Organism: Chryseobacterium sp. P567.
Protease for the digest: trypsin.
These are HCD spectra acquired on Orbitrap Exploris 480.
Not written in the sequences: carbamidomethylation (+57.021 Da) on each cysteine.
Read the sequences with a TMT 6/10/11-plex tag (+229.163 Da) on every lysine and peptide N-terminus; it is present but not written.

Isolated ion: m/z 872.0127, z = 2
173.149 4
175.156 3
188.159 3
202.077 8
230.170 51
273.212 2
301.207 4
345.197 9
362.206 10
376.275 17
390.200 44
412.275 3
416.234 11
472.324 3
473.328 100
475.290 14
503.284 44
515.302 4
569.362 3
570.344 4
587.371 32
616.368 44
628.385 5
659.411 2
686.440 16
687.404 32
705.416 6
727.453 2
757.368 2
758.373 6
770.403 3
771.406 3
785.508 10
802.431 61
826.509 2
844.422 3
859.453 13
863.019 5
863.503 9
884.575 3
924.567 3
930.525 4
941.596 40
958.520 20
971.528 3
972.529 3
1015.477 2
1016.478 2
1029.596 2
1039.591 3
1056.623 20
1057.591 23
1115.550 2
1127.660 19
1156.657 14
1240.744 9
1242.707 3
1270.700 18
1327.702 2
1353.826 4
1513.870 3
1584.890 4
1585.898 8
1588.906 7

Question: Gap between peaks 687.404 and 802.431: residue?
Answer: A residue mass of 115.027, that of asparagine (N) with deamidation, matches the observed gap of 115.027.

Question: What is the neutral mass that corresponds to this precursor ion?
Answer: 1742.011 Da, i.e. (m/z − 1.00728) × 2.

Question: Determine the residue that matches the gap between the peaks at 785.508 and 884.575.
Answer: The step is 99.067; valine (V) has residue mass 99.068 and matches it.

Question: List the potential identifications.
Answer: CIIAN[Deamidated]GVVVNPK
Conf.: 0.99
Close rivals: none

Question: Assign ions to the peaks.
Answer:
whole tag 230.170
a1 362.206
y1 376.275
b1 390.200
y2 473.328
a2 475.290
b2 503.284
y3-H2O 569.362
y3-NH3 570.344
y3 587.371
b3 616.368
a4 659.411
y4 686.440
b4 687.404
y5 785.508
b5 802.431
b6 859.453
prec-NH3 2+ 863.503
y6 884.575
y7-NH3 924.567
a7 930.525
y7 941.596
b7 958.520
a8 1029.596
y8 1056.623
b8 1057.591
y9 1127.660
b9 1156.657
y10 1240.744
a10 1242.707
b10 1270.700
y11 1353.826

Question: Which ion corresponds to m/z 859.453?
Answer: The ion observed at m/z 859.453 is b6. It represents the first 6 residues (CIIANG), charge 1+.

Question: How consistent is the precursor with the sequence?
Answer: The deviation from the calculated m/z of 872.0156 is -3.3 ppm.